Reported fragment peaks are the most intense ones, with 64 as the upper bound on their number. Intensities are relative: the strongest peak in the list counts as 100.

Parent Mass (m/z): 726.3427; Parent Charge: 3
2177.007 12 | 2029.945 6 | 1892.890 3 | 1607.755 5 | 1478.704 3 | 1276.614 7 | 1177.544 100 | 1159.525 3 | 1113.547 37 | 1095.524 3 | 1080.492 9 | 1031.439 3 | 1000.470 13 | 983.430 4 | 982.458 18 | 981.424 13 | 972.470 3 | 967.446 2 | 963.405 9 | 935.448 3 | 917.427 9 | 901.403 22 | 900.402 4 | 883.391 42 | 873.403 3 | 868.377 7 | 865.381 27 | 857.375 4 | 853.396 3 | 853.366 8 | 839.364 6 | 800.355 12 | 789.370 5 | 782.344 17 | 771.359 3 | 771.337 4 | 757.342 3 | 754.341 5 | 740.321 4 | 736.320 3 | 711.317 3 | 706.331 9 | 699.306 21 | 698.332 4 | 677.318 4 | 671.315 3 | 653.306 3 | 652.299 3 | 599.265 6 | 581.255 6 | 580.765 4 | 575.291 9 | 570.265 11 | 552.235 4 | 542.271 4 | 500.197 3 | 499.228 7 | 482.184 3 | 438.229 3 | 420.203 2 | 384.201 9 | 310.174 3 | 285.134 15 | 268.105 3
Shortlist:
1. FHVDAETTVPVQM[Oxidation]MHQYK: 0.95
2. FHVDAETTVPVQMM[Oxidation]HQYK: 0.05
Elemental formula: C96H145N25O29S2
Precursor mass error: -0.9 ppm
Matched intensity: 77%
Cleavages seen: 16 of 17
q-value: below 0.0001
Measured neutral mass: 2176.006 Da
Stretches of unproven order: Y17-K18
Peak labels for the leading candidate:
2177.007 12 p | 2029.945 6 y17 | 1892.890 3 y16 | 1607.755 5 y13 | 1478.704 3 y12 | 1276.614 7 y10 | 1177.544 100 y9 | 1159.525 3 ? | 1113.547 37 y9-CH4SO | 1095.524 3 ? | 1080.492 9 y8 | 1031.439 3 ? | 1000.470 13 b9 | 983.430 4 ? | 982.458 18 b9-H2O | 981.424 13 y7 | 972.470 3 a9 | 967.446 2 ? | 963.405 9 ? | 935.448 3 ? | 917.427 9 y7-CH4SO | 901.403 22 b8 | 900.402 4 ? | 883.391 42 b8-H2O | 873.403 3 a8 | 868.377 7 ? | 865.381 27 ? | 857.375 4 ? | 853.396 3 ? | 853.366 8 y6 | 839.364 6 ? | 800.355 12 b7 | 789.370 5 y6-CH4SO | 782.344 17 b7-H2O | 771.359 3 ? | 771.337 4 ? | 757.342 3 ? | 754.341 5 ? | 740.321 4 internal PVQM[Oxidation]MH | 736.320 3 ? | 711.317 3 ? | 706.331 9 y5 | 699.306 21 b6 | 698.332 4 ? | 677.318 4 y17+++ | 671.315 3 a6 | 653.306 3 ? | 652.299 3 ? | 599.265 6 ? | 581.255 6 ? | 580.765 4 y9-NH3++ | 575.291 9 y4 | 570.265 11 b5 | 552.235 4 ? | 542.271 4 a5 | 500.197 3 ? | 499.228 7 b4 | 482.184 3 ? | 438.229 3 y3 | 420.203 2 ? | 384.201 9 b3 | 310.174 3 y2 | 285.134 15 b2 | 268.105 3 ?

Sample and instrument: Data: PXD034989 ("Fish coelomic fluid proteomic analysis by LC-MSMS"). Proteins were subjected to digestion with trypsin. Mass spectrometer: timsTOF Pro.